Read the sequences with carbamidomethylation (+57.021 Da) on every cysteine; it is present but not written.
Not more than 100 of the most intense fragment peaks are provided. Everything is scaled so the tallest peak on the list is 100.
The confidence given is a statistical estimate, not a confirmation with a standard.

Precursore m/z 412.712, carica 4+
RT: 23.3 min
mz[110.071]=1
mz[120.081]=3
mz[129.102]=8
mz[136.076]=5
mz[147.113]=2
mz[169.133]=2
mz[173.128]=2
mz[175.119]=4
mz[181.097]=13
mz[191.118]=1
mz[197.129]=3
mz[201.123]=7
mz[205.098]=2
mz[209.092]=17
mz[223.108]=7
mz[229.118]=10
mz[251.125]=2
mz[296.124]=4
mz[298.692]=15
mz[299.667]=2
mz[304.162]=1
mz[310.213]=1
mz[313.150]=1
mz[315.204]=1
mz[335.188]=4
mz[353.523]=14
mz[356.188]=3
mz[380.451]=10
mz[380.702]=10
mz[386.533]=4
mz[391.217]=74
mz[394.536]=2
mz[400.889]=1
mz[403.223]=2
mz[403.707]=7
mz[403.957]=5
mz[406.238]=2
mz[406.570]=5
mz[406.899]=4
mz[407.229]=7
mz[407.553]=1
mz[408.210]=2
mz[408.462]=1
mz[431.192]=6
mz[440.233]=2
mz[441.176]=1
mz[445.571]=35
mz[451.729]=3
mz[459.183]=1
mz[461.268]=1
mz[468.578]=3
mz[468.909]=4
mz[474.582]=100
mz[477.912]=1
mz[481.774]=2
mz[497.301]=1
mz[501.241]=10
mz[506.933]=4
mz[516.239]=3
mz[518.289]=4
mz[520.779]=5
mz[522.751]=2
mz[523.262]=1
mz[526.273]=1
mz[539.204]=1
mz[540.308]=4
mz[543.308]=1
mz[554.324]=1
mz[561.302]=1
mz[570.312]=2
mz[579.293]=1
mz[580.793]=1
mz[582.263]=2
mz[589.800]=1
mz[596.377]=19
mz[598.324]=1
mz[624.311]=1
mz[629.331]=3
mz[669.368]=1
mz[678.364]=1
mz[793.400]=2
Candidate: EPSYIRCIKPNDR, probability 99%
PTMs: only the fixed ones | Molecular formula: C70H114N22O22S | Theoretical neutral mass: 1646.8199 Da | Bond coverage: 9 of 12 | Order not shown by the fragments: C7-I8, P10-D12
Fragment annotation: {"175.12": "y1", "501.24": "y4", "251.13": "y4^2+", "629.33": "y5", "451.73": "y7^2+", "353.52": "y8^3+", "391.22": "y9^3+", "445.57": "y10^3+", "474.58": "y11^3+", "356.19": "y11^4+", "506.93": "y12^3+", "380.45": "y12^4+", "520.78": "y8-18^2+", "209.09": "b2-18", "296.12": "b3-18", "459.18": "b4-18", "408.21": "p-18^4+", "543.31": "int. IRCI", "136.08": "imm Y", "380.70": "y12^4+ isotope", "408.46": "p-18^4+ isotope"}

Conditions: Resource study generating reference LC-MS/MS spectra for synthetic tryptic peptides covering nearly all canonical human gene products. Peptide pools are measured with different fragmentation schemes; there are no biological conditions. Sample details: run type: standard. The spectra were recorded with HCD fragmentation. These are synthetic peptides, not a digest.